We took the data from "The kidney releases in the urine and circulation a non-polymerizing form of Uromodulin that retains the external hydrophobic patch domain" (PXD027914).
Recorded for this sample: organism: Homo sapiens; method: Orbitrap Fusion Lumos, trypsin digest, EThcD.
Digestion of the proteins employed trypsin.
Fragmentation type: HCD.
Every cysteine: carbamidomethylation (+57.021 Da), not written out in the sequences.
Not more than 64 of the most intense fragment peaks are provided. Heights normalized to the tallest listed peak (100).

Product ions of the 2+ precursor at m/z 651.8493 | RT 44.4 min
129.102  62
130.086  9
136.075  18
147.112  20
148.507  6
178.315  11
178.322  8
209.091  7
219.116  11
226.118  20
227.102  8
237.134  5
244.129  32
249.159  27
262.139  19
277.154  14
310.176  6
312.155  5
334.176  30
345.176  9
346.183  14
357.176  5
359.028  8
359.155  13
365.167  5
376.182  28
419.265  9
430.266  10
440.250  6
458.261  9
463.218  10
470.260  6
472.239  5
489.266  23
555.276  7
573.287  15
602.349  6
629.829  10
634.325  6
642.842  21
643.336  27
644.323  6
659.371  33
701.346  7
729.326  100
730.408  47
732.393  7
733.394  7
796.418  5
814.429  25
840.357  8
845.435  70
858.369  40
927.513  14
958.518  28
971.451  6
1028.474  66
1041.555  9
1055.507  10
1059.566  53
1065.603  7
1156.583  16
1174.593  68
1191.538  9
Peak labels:
y1-H2O: 129.10
y1-NH3: 130.09
y1: 147.11
b2-H2O: 226.12
b2-NH3: 227.10
b2: 244.13
y2: 262.14
b3: 345.18
internal-IDAG: 357.18
y3-NH3: 359.16
y3: 376.18
a4: 430.27
b4-H2O: 440.25
b4: 458.26
y4-NH3: 472.24
y4: 489.27
b5-H2O: 555.28
b5: 573.29
y5: 602.35
parent-H2O^2: 642.84
parent-NH3^2: 643.34
b6: 644.32
y6: 659.37
b7: 701.35
y7: 730.41
b8-H2O: 796.42
b8: 814.43
y8: 845.44
b9: 927.51
y9: 958.52
b10: 1041.56
y10: 1059.57
b11: 1156.58
y11: 1174.59
Best hit: KDTIDAGLLNDK
Estimated confidence: almost certain
Molecular formula: C55H95N15O21; Theoretical neutral mass: 1301.6827 Da; Precursor mass error: +1.0 ppm; Share of listed intensity explained: 61%; Bond coverage: 11 of 11; Order not fixed by the main ion series: none
Apparently also in the isolation window: IYGIEPGNDGNR/2 at m/z 652.82, with b2 277.15, b3 334.18, y3 346.18, y7 729.33, y8 858.37, y9 971.45, y10 1028.47, y11 1191.54